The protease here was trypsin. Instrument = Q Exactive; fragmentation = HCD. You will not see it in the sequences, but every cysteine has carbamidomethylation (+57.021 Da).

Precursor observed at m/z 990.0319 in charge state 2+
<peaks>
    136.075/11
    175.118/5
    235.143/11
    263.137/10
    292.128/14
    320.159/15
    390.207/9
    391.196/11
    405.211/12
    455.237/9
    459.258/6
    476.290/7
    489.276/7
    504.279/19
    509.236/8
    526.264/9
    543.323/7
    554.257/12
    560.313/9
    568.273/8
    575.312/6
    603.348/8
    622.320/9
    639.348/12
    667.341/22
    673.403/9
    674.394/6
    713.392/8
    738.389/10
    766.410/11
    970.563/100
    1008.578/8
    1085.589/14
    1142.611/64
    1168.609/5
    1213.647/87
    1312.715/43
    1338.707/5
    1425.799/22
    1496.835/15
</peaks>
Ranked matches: {"YVGYAIVAGDPSILAVNTR": "tentative", "YVGYAVIAGDPSILAVNTR": "doubtful"}
The order of two neighbouring residues is in doubt.
Precursor neutral mass: 1978.049 Da
Ion assignments, taking the likeliest candidate: 970.563 -> y9, 1213.647 -> y12, 1142.611 -> y11, 1312.715 -> y13, 667.341 -> b6, 1425.799 -> y14, 1496.835 -> y15, 320.159 -> b3, 1085.589 -> y10, 292.128 -> int(GYA), 639.348 -> a6, 554.257 -> b5, 405.211 -> int(GYAI), 235.143 -> a2, 766.410 -> b7, 391.196 -> int(VGYA), 136.075 -> imm(Y), 263.137 -> b2, 560.313 -> y5, 390.207 -> y3, 526.264 -> a5, 673.403 -> y6, 489.276 -> y4, 175.118 -> y1